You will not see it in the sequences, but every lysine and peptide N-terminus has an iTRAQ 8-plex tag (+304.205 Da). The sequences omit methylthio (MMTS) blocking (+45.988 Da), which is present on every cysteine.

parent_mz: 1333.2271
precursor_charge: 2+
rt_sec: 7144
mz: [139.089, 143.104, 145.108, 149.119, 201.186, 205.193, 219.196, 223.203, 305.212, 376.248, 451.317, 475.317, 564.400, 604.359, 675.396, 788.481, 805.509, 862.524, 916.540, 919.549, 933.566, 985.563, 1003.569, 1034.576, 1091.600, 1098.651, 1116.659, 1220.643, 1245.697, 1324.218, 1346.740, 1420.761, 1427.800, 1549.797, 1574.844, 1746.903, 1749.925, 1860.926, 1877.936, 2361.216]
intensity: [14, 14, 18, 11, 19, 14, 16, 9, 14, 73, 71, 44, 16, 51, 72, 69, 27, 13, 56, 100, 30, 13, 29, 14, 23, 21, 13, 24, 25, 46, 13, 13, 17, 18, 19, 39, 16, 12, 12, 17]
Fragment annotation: y1 (451.317); y6 (1116.659); y7 (1245.697); y11 (1749.925); y12 (1877.936); b3 (675.396); b4 (788.481); b5 (916.540); b9 (1420.761); b10 (1549.797); y12-NH3 (1860.926); precursor-H2O^2 (1324.218); tag ion (305.212)
Best hit: DRVLQDFIEEQRAYFK (prob. 0.70)
Precursor neutral mass: 2664.440 Da

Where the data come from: The study's record names Lupinus albus and Lupinus mutabilis. The study asks how sugar starvation and asparagine feeding change the proteome of lupin embryonic axes, with a focus on lipid breakdown, peroxisomes and autophagy. Embryonic axes of white lupin and Andean lupin were isolated from imbibed seeds and cultured for 96 h in the dark on Heller medium with or without 60 mM sucrose, each with or without 35 mM asparagine. Proteins were compared by multiplexed iTRAQ labelling in three independent experiments. Sample conditions: material: embryonic axes; time: 96 h in vitro culture; medium: Heller medium. Digestion of the proteins employed trypsin. The mass spectrometer was Q Exactive.